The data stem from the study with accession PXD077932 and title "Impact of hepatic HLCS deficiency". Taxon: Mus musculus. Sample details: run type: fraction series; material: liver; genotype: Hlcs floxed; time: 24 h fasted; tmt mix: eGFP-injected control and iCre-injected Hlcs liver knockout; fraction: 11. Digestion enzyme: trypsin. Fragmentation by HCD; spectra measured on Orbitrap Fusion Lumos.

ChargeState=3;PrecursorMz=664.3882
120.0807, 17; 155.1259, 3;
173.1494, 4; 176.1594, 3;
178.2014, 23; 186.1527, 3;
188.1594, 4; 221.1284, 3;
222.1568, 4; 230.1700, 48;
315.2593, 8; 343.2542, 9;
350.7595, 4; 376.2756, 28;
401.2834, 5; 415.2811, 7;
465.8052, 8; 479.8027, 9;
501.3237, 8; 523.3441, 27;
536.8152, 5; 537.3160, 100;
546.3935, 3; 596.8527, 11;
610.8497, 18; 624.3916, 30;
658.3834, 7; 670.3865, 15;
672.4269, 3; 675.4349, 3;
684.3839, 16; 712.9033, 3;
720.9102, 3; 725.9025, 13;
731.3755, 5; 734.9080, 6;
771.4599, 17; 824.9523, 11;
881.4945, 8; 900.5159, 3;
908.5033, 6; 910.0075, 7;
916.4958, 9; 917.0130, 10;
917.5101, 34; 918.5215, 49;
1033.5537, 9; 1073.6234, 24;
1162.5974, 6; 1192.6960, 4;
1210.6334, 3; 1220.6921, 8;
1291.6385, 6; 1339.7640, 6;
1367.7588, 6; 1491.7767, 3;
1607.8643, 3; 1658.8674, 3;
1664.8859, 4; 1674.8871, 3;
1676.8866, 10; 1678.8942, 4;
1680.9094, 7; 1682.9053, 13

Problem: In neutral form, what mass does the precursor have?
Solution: 1990.143 Da, where the mass equals 3 times (m/z − 1.00728).

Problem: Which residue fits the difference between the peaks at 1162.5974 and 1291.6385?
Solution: Gap of 129.0411 observed, consistent with residue mass 129.0426 for glutamate (E).

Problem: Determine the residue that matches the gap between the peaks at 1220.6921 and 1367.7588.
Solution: Gap of 147.0667 observed, consistent with residue mass 147.0684 for phenylalanine (F).

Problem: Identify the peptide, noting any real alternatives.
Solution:
1. [+229.1629]-IK[+229.1629]EEDFFTFK[+229.1629] | 99%

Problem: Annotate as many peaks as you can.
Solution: 120.0807 is F immonium | 230.1700 is tag ion | 315.2593 is a1 | 343.2542 is b1 | 350.7595 is b2++ | 376.2756 is y1 | 415.2811 is b3++ | 479.8027 is b4++ | 523.3441 is y2 | 537.3160 is b5++ | 610.8497 is b6++ | 624.3916 is y3 | 658.3834 is prec-H2O+++ | 684.3839 is b7++ | 725.9025 is b8-H2O++ | 731.3755 is int. K[+229.1629]EED | 734.9080 is b8++ | 771.4599 is y4 | 824.9523 is y9++ | 900.5159 is y5-H2O | 918.5215 is y5 | 1033.5537 is y6 | 1073.6234 is b5 | 1162.5974 is y7 | 1192.6960 is a6 | 1220.6921 is b6 | 1291.6385 is y8 | 1339.7640 is a7 | 1367.7588 is b7

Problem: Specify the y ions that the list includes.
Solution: y1, y2, y3, y4, y5, y6, y7, y8 and y9.